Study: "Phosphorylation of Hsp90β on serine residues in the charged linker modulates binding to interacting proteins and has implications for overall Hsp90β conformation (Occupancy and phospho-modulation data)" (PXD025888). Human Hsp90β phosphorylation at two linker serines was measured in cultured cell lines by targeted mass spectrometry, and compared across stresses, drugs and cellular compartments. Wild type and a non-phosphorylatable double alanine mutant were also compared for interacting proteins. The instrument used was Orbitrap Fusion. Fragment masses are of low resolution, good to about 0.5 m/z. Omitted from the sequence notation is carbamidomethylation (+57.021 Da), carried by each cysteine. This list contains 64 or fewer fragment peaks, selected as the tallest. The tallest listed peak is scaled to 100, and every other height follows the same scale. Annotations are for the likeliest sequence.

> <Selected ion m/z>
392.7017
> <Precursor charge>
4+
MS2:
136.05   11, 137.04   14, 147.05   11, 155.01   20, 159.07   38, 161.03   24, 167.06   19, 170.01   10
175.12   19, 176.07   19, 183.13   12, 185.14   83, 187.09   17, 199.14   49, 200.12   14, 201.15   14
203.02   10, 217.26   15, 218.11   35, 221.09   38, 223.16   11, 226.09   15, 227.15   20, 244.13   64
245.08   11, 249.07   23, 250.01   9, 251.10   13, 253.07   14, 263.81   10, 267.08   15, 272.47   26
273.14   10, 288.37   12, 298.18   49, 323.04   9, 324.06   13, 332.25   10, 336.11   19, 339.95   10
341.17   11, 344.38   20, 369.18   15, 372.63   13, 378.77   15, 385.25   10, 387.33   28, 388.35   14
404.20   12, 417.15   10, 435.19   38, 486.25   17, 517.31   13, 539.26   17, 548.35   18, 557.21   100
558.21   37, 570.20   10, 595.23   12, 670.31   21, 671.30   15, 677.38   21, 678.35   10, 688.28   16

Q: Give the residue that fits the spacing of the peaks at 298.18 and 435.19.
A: gap=137.01; residue=histidine (H); residue mass=137.06

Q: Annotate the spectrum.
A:
185.14 → y1 +R[Label:13C(6)15N(4)]
298.18 → y2 +L
435.19 → y3 +H
548.35 → y4 +L
677.38 → y5 +E
267.08 → b2 +EH
167.06 → y1-H2O
249.07 → b2-H2O
336.11 → b3-H2O
678.35 → y5 isotope

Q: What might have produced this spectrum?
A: EHSVHDSVELHLR[Label:13C(6)15N(4)], probability 99%

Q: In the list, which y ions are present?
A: y1, y2, y3, y4 and y5.

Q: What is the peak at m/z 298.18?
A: The ion y2 gives the peak at m/z 298.18; it corresponds to the last 2 residues (LR), charge 1+.